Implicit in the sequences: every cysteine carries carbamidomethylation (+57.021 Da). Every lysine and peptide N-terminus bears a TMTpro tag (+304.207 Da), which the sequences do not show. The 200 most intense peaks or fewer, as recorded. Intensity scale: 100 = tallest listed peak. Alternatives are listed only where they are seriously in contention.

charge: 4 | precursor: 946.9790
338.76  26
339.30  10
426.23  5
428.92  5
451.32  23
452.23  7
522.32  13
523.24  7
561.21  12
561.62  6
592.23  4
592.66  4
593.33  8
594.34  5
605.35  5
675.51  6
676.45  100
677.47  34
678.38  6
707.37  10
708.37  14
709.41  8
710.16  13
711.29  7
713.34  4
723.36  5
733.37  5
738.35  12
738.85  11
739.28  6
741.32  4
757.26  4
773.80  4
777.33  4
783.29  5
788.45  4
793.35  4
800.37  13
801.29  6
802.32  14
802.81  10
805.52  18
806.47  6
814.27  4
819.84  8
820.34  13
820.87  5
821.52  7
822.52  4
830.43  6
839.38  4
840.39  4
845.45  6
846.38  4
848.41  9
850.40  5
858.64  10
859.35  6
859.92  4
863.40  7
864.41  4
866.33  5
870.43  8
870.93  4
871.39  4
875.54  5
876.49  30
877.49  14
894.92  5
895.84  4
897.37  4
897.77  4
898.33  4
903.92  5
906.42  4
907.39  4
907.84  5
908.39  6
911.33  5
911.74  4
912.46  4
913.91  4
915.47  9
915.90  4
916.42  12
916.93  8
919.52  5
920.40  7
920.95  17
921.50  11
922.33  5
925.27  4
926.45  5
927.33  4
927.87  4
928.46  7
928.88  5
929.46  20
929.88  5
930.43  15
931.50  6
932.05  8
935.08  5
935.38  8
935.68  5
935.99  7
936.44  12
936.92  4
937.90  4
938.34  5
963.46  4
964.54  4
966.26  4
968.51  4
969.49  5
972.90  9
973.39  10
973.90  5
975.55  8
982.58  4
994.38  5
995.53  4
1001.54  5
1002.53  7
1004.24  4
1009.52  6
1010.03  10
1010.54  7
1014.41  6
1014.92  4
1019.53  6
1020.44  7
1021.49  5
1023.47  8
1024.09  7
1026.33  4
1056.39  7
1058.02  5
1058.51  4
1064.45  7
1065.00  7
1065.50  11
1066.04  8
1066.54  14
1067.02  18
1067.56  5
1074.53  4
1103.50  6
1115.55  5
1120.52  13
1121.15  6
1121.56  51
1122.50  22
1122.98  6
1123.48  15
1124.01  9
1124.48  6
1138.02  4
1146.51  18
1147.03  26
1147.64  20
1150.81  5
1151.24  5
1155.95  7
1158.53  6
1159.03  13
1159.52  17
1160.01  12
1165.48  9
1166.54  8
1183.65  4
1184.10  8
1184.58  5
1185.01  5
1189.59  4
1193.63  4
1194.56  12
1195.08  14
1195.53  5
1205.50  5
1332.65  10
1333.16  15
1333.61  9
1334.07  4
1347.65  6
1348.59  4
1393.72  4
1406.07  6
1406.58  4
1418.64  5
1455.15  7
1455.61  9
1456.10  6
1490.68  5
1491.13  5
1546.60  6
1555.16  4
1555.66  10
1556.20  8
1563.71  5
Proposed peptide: TAQQN(deam)GDTPEAQGLDITTYGESNLVAEPQK, probability 75%; TAQQ(deam)NGDTPEAQGLDITTYGESNLVAEPQK, probability 10%; TAQ(deam)QNGDTPEAQGLDITTYGESNLVAEPQK, probability 10%
From protein: Condensin complex subunit 2 (NCAPH, Q15003) | Protein positions: 598-627 | Protein's organism: Homo sapiens | Measured neutral mass: 3783.887 Da
Annotation, taking the likeliest candidate: 338.76 y3^2, 451.32 y1, 452.23 y1 iso1, 605.35 b3, 676.45 y3, 677.47 y3 iso1, 733.37 b4, 805.52 y4, 806.47 y4 iso1, 848.41 b5, 876.49 y5, 916.42 b15^2, 920.95 y14^2, 972.90 b16^2, 975.55 y6, 1020.44 b7, 1021.49 b7 iso1, 1121.56 b8, 1122.50 b8 iso1, 1333.16 y22^2, 1347.65 b10, 1348.59 b10 iso1, 1418.64 b11

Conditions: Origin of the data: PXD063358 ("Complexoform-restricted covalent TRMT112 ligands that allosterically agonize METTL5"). Origin (species): Homo sapiens. Recorded for this sample: strain: Ramos; material: cells; extract: streptavidin enrichment of probe-labelled proteins (protein-directed ABPP); method: TMT multiplex, MS3, Orbitrap; multiplexed conditions: DMSO or competitors FWG-1A, FWG-1B, FWG-2A, FWG-2B (50 µM, 3 h) followed by alkyne probes FWG-3A, FWG-3B, FWG-4A, FWG-4B (10 µM, 1 h); fraction: 05. Protein cleavage by trypsin. Note that fragmentation was by CID. Fragments were measured at unit resolution, so match them within 0.5 m/z.